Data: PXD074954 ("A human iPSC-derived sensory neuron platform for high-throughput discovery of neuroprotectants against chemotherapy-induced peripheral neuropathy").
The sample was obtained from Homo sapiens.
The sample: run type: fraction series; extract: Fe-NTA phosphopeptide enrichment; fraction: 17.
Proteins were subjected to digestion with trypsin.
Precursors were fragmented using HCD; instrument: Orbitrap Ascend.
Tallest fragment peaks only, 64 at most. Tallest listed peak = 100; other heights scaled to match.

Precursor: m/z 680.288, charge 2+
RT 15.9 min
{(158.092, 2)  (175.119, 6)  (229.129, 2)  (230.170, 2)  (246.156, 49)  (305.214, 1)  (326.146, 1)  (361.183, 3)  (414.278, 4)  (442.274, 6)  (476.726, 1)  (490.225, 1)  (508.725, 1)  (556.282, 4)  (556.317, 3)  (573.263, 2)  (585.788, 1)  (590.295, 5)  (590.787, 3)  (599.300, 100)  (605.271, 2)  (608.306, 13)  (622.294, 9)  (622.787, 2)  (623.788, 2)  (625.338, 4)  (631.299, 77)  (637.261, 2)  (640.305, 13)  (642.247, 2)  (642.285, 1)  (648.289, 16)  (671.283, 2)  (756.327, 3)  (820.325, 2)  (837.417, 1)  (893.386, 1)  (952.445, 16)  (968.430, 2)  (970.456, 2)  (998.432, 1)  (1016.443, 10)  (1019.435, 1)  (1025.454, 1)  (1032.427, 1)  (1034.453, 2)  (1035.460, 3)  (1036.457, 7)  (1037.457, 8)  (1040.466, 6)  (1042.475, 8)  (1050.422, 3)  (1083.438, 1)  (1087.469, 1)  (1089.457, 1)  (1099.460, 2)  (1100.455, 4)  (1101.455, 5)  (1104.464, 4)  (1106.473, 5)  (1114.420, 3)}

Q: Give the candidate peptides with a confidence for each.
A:
  (tmtpro)-HNS(ph)M(ox)EDAR [0.99]

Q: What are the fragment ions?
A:
175.119 → y1 +R
246.156 → y2 +A
361.183 → y3 +D
490.225 → y4 +E
637.261 → y5 +M(ox)
442.274 → b1 +(tmtpro)-H
556.317 → b2 +N
1114.420 → b6
158.092 → y1-NH3
229.129 → y2-NH3
573.263 → y5-CH4SO
820.325 → y7-H3PO4
625.338 → b3-H3PO4
1016.443 → b6-H3PO4
1050.422 → b6-CH4SO
508.725 → b6-H3PO4++
1087.469 → b7-H3PO4
414.278 → a1
631.299 → p-H3PO4++
648.289 → p-CH4SO++
671.283 → p-H2O++
305.214 → whole tag